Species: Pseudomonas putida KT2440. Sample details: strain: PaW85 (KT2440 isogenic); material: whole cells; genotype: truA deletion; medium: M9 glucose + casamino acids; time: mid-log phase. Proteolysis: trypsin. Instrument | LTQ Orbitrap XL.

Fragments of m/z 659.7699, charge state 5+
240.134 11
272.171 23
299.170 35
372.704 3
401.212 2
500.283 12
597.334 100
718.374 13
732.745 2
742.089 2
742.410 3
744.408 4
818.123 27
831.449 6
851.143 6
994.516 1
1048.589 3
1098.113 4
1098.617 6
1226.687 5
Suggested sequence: GTVVELDHLAAAIKDKHLIGAAIDVFPVEPR [90%]
Modified residues: none
Monoisotopic mass: 3293.8136 Da
Share of listed intensity explained: 88%
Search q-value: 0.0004
From protein: D-3-phosphoglycerate dehydrogenase (serA, Q88CM5)
Location: 241-271
Organism: Pseudomonas putida
Measured neutral mass: 3293.813 Da
Order taken from the database: G1-K16, H17-A22, I23-D24, P30-R31
Fragment matches: 240.13 = b3-H2O; 272.17 = y2; 299.17 = y5²⁺; 372.70 = y6²⁺; 401.21 = y3; 500.28 = y4; 597.33 = y5; 742.09 = b22³⁺; 744.41 = y6; 818.12 = b24³⁺; 831.45 = b16²⁺; 851.14 = b25³⁺; 1226.69 = b24²⁺